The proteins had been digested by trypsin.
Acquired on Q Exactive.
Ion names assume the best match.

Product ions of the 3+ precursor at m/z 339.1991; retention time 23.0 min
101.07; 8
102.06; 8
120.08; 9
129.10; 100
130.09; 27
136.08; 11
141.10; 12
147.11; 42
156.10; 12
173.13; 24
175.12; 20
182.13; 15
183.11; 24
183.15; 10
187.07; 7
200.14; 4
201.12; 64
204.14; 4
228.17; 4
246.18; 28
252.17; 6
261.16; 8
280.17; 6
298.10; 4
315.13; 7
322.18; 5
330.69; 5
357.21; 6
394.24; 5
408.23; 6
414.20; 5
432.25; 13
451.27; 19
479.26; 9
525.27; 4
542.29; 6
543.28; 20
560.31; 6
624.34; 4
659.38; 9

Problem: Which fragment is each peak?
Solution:
147.11,y1
246.18,y2
432.25,y4
560.31,y5
659.38,y6
394.24,y7^2
357.21,b3
129.10,y1-18
130.09,y1-17
228.17,y2-18
542.29,y5-18
543.28,y5-17
624.34,b6-17
201.12,a2
315.13,internal QGE
414.20,internal VQGE
101.07,imm. Q
102.06,imm. E

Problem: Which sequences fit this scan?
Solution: DIKVQGEVK (99%)